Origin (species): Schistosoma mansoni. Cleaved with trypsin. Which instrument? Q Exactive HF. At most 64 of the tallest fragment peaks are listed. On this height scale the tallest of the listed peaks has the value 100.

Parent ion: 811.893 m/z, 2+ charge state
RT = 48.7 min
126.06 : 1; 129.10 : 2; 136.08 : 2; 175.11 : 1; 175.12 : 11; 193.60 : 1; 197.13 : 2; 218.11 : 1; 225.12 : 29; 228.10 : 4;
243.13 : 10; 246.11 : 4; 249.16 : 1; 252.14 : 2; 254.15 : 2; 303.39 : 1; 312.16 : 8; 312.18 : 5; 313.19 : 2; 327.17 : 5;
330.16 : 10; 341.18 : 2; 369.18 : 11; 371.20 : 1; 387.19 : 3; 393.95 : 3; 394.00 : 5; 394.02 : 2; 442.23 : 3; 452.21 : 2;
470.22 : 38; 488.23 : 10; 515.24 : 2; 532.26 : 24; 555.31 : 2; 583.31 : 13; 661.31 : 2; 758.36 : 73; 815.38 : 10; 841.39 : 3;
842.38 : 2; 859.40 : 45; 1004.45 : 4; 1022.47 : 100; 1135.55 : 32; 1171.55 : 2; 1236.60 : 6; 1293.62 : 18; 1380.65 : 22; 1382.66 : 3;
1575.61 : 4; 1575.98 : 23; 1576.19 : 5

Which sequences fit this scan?
[Acetyl]-TVSGTLYTPEGYHR
Confidence: 0.99

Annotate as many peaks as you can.
1022.47 [y_8], 758.36 [y_6], 859.40 [y_7], 470.22 [b_5-18], 1135.55 [y_9], 225.12 [b_2-18], 532.26 [y_4], 1380.65 [y_12], 1293.62 [y_11], 583.31 [b_6-18], 175.12 [y_1], 369.18 [b_4-18], 330.16 [b_3], 488.23 [b_5], 243.13 [b_2], 312.16 [b_3-18], 1236.60 [y_10], 312.18 [y_2], 246.11 [internal-SGT], 228.10 [internal-SGT-18], 1004.45 [y_8-18], 841.39 [y_7-18], 387.19 [b_4], 136.08 [imm(Y)], 842.38 [y_7-17], 515.24 [y_4-17]

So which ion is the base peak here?
At m/z 1022.47: y_8, corresponding to the last 8 residues (YTPEGYHR), charge 1+.

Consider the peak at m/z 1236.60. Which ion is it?
The m/z 1236.60 peak is y_10, meaning the last 10 residues (TLYTPEGYHR), charge 1+.

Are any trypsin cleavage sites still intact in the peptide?
No.